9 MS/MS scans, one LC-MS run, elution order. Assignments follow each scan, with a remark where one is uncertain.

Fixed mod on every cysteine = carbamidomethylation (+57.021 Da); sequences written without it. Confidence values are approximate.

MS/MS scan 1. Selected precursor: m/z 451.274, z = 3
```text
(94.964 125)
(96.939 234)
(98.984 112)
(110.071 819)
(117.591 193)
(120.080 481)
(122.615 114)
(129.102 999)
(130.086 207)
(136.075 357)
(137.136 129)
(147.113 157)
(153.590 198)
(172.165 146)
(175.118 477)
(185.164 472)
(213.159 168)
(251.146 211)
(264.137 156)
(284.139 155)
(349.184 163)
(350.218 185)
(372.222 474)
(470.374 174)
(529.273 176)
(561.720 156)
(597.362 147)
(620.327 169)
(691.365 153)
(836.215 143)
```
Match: M[Oxidation]KGPVLLHVITK (90%)
Molecular formula: C62H110N16O15S
Calculated monoisotopic mass: 1350.8057 Da
Share of listed intensity explained: 32%
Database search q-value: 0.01
Species: Nitrospira moscoviensis
Order not shown by the fragments: M1-V5, H8-T11
Annotated peaks: {"110.071": "imm(H)", "129.102": "y1-H2O+", "130.086": "y1-NH3+", "147.113": "y1+", "529.273": "b5+", "597.362": "y5+"}

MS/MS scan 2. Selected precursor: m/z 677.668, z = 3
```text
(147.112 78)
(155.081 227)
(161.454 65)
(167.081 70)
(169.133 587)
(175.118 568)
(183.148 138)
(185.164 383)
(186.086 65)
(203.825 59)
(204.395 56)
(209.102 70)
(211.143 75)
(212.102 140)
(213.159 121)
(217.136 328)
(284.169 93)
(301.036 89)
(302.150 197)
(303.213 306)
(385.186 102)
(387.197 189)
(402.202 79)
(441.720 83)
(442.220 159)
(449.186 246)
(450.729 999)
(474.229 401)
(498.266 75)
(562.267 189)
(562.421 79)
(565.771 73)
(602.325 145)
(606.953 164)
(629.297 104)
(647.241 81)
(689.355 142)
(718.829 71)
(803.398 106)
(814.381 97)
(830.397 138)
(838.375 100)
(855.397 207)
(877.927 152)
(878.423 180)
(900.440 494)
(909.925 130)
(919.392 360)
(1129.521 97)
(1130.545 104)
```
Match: VIPGFM[Oxidation]IQGGDPNSKSPDR (99%)
Molecular formula: C87H139N25O29S
Calculated monoisotopic mass: 2029.9891 Da
Share of listed intensity explained: 59%
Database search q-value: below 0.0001
Species: Nitrospira moscoviensis
Order not shown by the fragments: V1-I2, P3-I7, G9-D11, P17-D18
Annotated peaks: {"155.081": "int(PG)", "175.118": "y1+", "183.148": "int(IP-CO)", "185.164": "a2+", "186.086": "int(QG)", "211.143": "int(IP)", "212.102": "int(PN)", "213.159": "b2+", "302.150": "int(PGF)", "387.197": "y3+", "402.202": "y7++", "441.720": "y8-H2O++", "442.220": "y8-NH3++", "449.186": "int(PGFM[Oxidation])", "450.729": "y8++", "474.229": "y4+", "562.267": "int(PGFM[Oxidation]I)", "602.325": "y5+", "606.953": "y17+++", "629.297": "y12++", "689.355": "y6+", "803.398": "y7+", "877.927": "y17-CH4SO++", "878.423": "y17-CH4SO++ 13C", "909.925": "y17++", "1129.521": "y11+"}

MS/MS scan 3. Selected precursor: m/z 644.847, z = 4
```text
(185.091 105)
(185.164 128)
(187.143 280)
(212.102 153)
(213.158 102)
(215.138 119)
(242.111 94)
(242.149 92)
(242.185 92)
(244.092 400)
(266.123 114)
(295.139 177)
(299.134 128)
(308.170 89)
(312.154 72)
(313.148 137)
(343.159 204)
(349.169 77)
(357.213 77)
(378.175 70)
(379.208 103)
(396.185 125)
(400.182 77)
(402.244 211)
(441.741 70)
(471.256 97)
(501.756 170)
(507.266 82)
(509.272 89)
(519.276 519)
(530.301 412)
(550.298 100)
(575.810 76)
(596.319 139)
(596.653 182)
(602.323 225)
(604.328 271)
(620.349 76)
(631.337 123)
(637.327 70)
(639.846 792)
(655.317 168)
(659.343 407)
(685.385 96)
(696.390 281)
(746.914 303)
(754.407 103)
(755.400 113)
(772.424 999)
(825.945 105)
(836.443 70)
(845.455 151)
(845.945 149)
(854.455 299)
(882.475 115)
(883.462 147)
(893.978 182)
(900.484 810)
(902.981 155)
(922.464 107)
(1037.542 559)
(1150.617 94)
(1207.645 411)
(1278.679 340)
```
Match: LKDQVTSPGGTTIAGLHQLEQGGLR (99%)
Molecular formula: C110H186N34O37
Calculated monoisotopic mass: 2575.3718 Da
Share of listed intensity explained: 82%
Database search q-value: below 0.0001
Species: Nitrospira moscoviensis
Order not shown by the fragments: L1-K2, Q4-T6, G10-T11, G22-R25
Annotated peaks: {"185.091": "int(SP)", "187.143": "int(TI-CO)", "212.102": "int(PGG)", "215.138": "int(TI)", "242.111": "int(SPG)", "242.149": "int(QL)", "242.185": "b2+", "244.092": "int(DQ)", "266.123": "int(HQ)", "299.134": "int(SPGG)", "308.170": "int(GLH)", "313.148": "int(PGGT)", "343.159": "int(DQV)", "357.213": "b3+", "379.208": "int(LHQ)", "402.244": "y4+", "441.741": "y8-H2O++", "471.256": "int(KDQV)", "519.276": "y9++", "530.301": "y5+", "602.323": "b18+++", "604.328": "y11++", "631.337": "y19+++", "639.846": "y12++", "659.343": "y6+", "685.385": "b6+", "696.390": "y13++", "746.914": "y14++", "754.407": "b7-H2O+", "772.424": "b7+", "825.945": "y16++", "845.455": "y17-H2O++", "845.945": "y17-NH3++", "854.455": "y17++", "882.475": "y8-H2O+", "883.462": "y8-NH3+", "893.978": "b18-H2O++", "900.484": "y8+", "902.981": "b18++", "1037.542": "y9+", "1150.617": "y10+", "1207.645": "y11+", "1278.679": "y12+"}

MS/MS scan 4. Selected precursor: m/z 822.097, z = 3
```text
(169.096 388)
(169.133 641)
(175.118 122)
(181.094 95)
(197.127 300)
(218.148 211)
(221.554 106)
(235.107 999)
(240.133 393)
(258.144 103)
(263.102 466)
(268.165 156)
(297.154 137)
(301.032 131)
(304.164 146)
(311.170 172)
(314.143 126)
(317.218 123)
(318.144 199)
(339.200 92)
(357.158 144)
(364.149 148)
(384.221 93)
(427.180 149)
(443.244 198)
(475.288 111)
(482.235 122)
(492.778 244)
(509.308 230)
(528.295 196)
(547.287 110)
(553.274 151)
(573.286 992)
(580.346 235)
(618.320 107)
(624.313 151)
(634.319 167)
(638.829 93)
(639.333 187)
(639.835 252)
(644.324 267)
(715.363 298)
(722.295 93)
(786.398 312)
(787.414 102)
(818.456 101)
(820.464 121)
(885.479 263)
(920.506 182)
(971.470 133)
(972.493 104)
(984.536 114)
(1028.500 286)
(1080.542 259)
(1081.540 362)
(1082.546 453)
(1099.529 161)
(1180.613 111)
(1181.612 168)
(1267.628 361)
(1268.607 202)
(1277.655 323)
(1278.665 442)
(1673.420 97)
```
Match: FGVTAAAPVAVAAAPAAGGGAAAAPAEEK (90%)
Molecular formula: C109H174N30O35
Calculated monoisotopic mass: 2463.2758 Da
Share of listed intensity explained: 41%
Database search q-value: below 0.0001
Species: Nitrospira moscoviensis
Order not shown by the fragments: F1-V3, T4-A6, P8-A10, P15-A16, G19-A21, P25-K29
Annotated peaks: {"240.133": "int(AAP)", "258.144": "y2-H2O+", "268.165": "int(APV)", "297.154": "int(PAAG)", "304.164": "b3+", "311.170": "int(AAAP)", "339.200": "int(AAPV)", "427.180": "int(PAEE)", "509.308": "int(PVAVAA)", "547.287": "b6+", "573.286": "y5+", "618.320": "b7+", "634.319": "y15++", "644.324": "y6+", "715.363": "y7+", "786.398": "y8+", "885.479": "b10+", "971.470": "y11+", "984.536": "b11+", "1028.500": "y12+", "1081.540": "y13-H2O+", "1082.546": "y13-H2O+ 13C", "1099.529": "y13+", "1267.628": "y15+"}

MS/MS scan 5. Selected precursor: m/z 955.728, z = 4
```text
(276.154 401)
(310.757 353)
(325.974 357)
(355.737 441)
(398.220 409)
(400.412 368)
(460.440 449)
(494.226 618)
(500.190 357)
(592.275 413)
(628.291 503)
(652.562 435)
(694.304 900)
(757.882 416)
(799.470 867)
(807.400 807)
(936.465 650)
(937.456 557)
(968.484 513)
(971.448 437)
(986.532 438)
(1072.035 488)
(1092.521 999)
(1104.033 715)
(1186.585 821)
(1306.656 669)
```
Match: LSKPCQNKTEISQVGTISANNDKTIGDLIAEAM[Oxidation]EK (90%)
Molecular formula: C159H271N45O59S2
Calculated monoisotopic mass: 3818.9030 Da
Share of listed intensity explained: 47%
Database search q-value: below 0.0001
Species: Nitrospira moscoviensis
Order not shown by the fragments: L1-E10, I11-Q13, G15-K23, T24-I25, G26-L28, A30-E31, A32-M33, E34-K35
Annotated peaks: {"276.154": "y2+", "494.226": "y4+", "500.190": "int(PCQN)", "694.304": "y6+", "757.882": "b13++", "807.400": "y7+", "1092.521": "y10+", "1104.033": "y21++", "1186.585": "b10+", "1306.656": "y12+"}

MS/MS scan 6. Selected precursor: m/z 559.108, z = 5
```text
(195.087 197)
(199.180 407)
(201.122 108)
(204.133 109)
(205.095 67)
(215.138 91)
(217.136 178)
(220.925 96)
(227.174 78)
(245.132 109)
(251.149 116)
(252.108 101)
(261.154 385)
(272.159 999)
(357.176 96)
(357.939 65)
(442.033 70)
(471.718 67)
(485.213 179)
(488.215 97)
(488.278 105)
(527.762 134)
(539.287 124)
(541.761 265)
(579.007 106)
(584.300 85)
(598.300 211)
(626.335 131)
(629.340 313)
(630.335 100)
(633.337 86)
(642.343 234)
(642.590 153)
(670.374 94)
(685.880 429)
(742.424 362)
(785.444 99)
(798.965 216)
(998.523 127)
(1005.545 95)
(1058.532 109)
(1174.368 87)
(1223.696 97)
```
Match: LLGHNHIGSEHLLLGLLREEEGIGGK (90%)
Molecular formula: C123H203N37O37
Calculated monoisotopic mass: 2790.5141 Da
Share of listed intensity explained: 38%
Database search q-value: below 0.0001
Species: Nitrospira moscoviensis
Order not shown by the fragments: G3-I7, G8-E10, G15-I23, G25-K26
Annotated peaks: {"199.180": "a2+", "204.133": "y2+", "227.174": "b2+", "261.154": "y3+", "357.176": "int(EGIG)", "598.300": "b11++", "629.340": "y12++", "685.880": "y13++", "742.424": "y14++", "785.444": "b7+", "798.965": "y15++", "1058.532": "b10+"}

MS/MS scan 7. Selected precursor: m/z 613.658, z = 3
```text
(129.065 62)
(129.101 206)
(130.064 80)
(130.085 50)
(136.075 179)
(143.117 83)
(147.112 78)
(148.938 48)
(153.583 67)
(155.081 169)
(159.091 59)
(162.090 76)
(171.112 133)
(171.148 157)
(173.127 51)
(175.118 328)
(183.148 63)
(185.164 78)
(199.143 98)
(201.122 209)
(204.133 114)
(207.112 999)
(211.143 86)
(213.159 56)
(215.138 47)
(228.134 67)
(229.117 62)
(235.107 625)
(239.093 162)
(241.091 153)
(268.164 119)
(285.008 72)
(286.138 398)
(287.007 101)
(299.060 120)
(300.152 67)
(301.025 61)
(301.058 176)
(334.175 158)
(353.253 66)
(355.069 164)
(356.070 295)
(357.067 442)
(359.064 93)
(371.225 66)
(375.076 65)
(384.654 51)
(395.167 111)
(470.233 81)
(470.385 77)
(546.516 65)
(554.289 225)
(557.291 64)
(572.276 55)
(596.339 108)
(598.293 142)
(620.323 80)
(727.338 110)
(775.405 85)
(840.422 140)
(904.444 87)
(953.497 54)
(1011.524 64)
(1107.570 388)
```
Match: SFVVADIPGLIEGAHEGK (99%)
Molecular formula: C83H131N21O26
Calculated monoisotopic mass: 1837.9574 Da
Share of listed intensity explained: 45%
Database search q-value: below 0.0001
Species: Nitrospira moscoviensis
Order not shown by the fragments: S1-F2, V4-I7, P8-G9, G13-A14, H15-E16
Annotated peaks: {"129.101": "y1-H2O+", "130.085": "y1-NH3+", "147.112": "y1+", "204.133": "y2+", "207.112": "a2+", "235.107": "b2+", "268.164": "int(IPG)", "286.138": "int(VAD)", "300.152": "int(ADI)", "334.175": "b3+", "395.167": "int(EGAH)", "470.233": "y4+", "554.289": "y11++", "598.293": "y6+", "727.338": "y7+", "840.422": "y8+", "953.497": "y9+", "1107.570": "y11+"}

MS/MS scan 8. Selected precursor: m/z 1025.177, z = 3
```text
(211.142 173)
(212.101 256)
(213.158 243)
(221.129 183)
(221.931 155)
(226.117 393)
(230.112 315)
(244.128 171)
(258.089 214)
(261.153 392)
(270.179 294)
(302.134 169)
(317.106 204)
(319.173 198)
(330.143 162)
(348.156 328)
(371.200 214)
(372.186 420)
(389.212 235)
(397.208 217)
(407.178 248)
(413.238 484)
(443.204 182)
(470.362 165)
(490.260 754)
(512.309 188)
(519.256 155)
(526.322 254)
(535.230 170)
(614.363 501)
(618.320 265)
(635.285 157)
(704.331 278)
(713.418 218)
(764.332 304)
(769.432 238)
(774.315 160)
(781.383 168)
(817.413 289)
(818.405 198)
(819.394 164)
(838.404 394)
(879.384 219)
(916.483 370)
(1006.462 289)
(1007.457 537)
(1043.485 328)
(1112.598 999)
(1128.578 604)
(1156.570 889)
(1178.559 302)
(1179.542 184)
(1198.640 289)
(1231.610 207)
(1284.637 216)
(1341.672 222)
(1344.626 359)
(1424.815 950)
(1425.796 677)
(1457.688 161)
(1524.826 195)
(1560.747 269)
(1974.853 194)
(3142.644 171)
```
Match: VIGIDLGTTNSCVAIMSGGDPVVIANAEGSR (90%)
Molecular formula: C128H217N37O46S2
Calculated monoisotopic mass: 3072.5220 Da
Share of listed intensity explained: 19%
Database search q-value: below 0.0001
Species: Nitrospira moscoviensis
Order not shown by the fragments: V1-I2, I4-T8, T9-C12, V13-S17, G19-D20, P21-V22, A25-N26, A27-E28, G29-R31
Annotated peaks: {"213.158": "b2+", "270.179": "b3+", "319.173": "y3+", "519.256": "y5+", "704.331": "y7+", "769.432": "b8+", "817.413": "y8+", "916.483": "y9+", "1112.598": "y11+", "1231.610": "b12+", "1284.637": "y13+", "1341.672": "y14+"}

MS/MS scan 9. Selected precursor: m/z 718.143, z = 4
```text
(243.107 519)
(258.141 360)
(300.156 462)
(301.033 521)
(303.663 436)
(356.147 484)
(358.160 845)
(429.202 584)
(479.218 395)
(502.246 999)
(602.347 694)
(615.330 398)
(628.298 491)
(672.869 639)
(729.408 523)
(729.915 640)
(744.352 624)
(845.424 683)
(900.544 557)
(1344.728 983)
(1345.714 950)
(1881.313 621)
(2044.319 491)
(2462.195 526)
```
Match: AMLEDIAILTGGQVISEDLGIKLENVK (60%)
Annotated peaks: {"243.107": "int(GGQ)", "358.160": "int(LED)", "602.347": "y5+", "672.869": "y12++", "729.408": "y13++", "729.915": "y13++ 13C", "744.352": "b7+", "900.544": "y8+", "1344.728": "y12+"}

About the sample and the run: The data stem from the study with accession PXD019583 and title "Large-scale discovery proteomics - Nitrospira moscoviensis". This sample is of Nitrospira moscoviensis origin. The sample: run type: fraction series; strain: M-1; genome: NZ_CP011801.1; material: cells; medium: NOB mineral salts medium with nitrite; setting: membrane bioreactor, steady state; extract: soluble protein fraction, high pH reversed-phase fractionated; fraction: high pH fraction 6. The sample was digested using trypsin. MS instrument: Q Exactive.